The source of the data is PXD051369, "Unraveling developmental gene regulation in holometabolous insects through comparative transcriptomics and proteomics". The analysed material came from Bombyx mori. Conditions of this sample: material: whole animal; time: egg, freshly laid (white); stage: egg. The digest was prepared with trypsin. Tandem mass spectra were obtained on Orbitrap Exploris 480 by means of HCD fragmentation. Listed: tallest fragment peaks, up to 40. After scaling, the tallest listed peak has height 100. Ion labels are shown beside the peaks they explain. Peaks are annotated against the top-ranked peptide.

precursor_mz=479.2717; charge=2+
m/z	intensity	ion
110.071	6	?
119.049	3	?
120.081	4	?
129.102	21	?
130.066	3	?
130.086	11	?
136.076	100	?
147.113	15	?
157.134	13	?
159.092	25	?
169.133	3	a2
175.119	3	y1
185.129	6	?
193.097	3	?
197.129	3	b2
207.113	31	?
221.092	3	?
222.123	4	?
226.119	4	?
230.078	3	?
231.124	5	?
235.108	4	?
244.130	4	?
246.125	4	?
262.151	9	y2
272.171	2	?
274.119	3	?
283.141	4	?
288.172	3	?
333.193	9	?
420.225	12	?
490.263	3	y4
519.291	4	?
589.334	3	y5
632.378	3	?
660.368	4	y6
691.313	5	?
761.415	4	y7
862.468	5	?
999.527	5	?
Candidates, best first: {"(+26.02)-LGTAVLDSR": 0.40}